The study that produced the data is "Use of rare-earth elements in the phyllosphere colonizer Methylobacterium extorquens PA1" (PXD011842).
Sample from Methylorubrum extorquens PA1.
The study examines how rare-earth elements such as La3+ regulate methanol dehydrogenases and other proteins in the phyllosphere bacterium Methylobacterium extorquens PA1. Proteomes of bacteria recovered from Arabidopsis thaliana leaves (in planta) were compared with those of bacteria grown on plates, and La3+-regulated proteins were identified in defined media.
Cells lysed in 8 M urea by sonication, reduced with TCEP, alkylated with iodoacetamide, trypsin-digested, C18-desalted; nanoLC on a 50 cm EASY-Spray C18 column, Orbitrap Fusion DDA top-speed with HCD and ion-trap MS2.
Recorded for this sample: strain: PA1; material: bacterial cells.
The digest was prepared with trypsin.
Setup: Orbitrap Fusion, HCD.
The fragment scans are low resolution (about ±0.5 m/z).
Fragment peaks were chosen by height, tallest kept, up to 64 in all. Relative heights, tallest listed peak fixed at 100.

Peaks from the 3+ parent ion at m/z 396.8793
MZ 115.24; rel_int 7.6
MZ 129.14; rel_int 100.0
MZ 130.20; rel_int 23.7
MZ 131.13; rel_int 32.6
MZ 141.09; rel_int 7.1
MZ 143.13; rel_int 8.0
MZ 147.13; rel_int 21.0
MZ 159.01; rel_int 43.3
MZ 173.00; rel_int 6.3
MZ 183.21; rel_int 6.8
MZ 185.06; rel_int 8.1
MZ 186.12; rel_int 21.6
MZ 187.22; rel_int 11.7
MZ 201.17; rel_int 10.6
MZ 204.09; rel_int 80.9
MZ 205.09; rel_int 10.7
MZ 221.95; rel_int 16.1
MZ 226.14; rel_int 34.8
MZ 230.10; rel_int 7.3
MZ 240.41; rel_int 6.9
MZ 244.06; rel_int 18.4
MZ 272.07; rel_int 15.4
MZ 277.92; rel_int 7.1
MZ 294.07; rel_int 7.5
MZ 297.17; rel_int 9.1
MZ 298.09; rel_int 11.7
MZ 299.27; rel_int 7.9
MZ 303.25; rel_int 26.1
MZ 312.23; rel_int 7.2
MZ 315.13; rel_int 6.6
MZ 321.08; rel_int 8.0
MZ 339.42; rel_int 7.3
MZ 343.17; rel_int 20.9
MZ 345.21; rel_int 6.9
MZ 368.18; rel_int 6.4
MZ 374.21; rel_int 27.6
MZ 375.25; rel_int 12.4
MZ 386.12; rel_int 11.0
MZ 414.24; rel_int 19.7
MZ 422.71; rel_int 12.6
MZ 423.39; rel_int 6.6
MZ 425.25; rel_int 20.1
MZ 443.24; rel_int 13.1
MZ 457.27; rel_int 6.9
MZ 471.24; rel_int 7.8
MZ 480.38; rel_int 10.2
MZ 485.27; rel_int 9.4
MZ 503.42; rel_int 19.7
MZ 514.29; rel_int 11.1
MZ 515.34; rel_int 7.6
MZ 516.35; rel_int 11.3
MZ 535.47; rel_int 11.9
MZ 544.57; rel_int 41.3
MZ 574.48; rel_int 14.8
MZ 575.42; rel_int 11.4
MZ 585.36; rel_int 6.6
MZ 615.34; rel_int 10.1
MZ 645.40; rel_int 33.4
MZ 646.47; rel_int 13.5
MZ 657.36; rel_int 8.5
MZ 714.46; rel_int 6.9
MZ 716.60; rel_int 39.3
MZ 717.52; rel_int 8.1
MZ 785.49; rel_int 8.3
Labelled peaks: y1-H2O at 129.14, y2 at 204.09, b2 at 159.01, y12++ at 544.57, y8 at 716.60, y7 at 645.40, a2 at 131.13, y4 at 374.21, y3 at 303.25, y2-H2O at 186.12, y1 at 147.13, y5 at 503.42, y6 at 574.48, y7 13C at 646.47, y9++ at 422.71, y10++ at 480.38, b7 at 615.34, y8 13C at 717.52, b3 at 230.10, b2-H2O at 141.09, b4 at 345.21
Best hit: TGADKAAAEAVGK
Estimated confidence: secure
Molecular formula: C49H85N15O19
Intensity explained: 55%
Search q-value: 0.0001
Source protein: Large ribosomal subunit protein uL18 (rplR, A9W4S4)
Position in protein: 67-79
Neutral mass: 1187.616 Da
Order not shown by the fragments: none